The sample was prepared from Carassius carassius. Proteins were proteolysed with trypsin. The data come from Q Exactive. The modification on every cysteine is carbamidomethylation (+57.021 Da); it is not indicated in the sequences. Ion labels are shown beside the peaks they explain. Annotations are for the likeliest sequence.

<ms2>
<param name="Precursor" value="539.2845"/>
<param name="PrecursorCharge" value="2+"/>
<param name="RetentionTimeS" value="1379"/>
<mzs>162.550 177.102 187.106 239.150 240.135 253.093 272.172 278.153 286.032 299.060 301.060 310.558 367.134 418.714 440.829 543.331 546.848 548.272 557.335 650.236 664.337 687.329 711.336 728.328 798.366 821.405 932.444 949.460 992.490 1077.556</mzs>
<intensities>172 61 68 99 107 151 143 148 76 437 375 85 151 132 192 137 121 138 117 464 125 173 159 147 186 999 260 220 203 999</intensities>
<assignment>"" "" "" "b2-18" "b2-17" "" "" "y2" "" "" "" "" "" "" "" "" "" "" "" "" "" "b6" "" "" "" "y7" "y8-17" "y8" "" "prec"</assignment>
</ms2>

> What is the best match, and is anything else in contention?
* KQSVEDIMK, probability 99%

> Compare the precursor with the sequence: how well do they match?
m/z (calc) = 539.2841; error = +0.8 ppm.

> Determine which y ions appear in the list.
y2, y7 and y8.

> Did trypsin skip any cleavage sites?
missed=1; after K1.